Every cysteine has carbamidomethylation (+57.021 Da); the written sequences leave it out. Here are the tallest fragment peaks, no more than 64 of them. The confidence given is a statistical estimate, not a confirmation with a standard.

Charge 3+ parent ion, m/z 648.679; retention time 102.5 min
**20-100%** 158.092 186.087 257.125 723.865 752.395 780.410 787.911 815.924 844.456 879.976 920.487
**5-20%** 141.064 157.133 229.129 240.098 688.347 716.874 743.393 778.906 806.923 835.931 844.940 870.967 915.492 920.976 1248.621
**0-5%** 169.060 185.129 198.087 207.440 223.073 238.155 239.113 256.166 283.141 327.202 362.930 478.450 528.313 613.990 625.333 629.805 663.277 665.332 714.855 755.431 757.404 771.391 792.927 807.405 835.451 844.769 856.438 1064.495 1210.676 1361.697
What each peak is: 528.31 is y5, 755.43 is y7, 1064.50 is y10, 1248.62 is y12, 1361.70 is y13, 716.87 is y14++, 752.40 is y15++, 787.91 is y16++, 844.46 is y17++, 879.98 is y18++, 915.49 is y19++, 186.09 is b2, 257.13 is b3, 625.33 is y6-NH3, 743.39 is y15-H2O++, 778.91 is y16-H2O++, 835.45 is y17-H2O++, 835.93 is y17-NH3++, 870.97 is y18-H2O++, 169.06 is b2-NH3, 239.11 is b3-H2O, 240.10 is b3-NH3, 158.09 is a2, 229.13 is a3, 157.13 is int(AI-CO), 185.13 is int(AI), 256.17 is int(AAI), 283.14 is int(PNA), 327.20 is int(AAIA)
Call: NAAIAAALAIAEAINPNAVK, carrying a calcium ion in place of two protons (+37.947 Da) at an undetermined site (confidence 0.90)
Protein's organism: Sordaria macrospora
Precursor neutral mass: 1943.015 Da

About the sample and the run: This one is from Sordaria macrospora. Sample details: strain: R19027 (wild type); genotype: wild type; genome: PRJNA391581; material: mycelium; time: 7 days; medium: BMM liquid medium; method: trypsin digestion, pH 8. Digested with trypsin.